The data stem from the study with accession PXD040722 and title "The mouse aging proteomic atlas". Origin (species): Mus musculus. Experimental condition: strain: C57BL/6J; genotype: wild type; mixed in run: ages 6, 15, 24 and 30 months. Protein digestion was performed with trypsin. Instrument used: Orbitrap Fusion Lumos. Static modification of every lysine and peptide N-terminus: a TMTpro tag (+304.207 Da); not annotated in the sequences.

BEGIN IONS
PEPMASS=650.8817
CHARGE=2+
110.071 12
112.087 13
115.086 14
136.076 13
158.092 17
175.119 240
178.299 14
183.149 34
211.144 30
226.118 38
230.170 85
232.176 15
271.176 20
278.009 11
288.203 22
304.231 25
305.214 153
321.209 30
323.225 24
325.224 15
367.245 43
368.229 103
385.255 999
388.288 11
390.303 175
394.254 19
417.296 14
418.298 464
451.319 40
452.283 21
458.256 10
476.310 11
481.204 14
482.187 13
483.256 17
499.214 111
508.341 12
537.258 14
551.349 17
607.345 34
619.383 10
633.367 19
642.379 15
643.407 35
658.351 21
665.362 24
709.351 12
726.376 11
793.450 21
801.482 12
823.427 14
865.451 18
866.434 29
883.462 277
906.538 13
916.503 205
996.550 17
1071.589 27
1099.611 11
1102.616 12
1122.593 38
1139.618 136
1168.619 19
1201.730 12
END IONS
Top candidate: LPQGTDPLR [0.99]
Mods: only the fixed ones; Formula: C51[13C]7H98N14[15N]2O17; Explained intensity: 77%; Cleavages seen: 6 of 8; Organism: Mus musculus; Order not fixed by the main ion series: P2-Q3, G4-T5
Peak annotations:
  112.087 immonium R-NH3
  158.092 y1-NH3
  175.119 y1
  183.149 int. PL-CO
  211.144 int. PL
  226.118 int. PQ
  271.176 y2-NH3
  288.203 y2
  305.214 whole tag
  367.245 y3-H2O
  368.229 y3-NH3
  385.255 y3
  390.303 a1
  418.298 b1
  483.256 y4-NH3
  499.214 int. PQGTD
  643.407 b3
  658.351 y6
  801.482 b5
  865.451 y8-H2O
  866.434 y8-NH3
  883.462 y8
  916.503 b6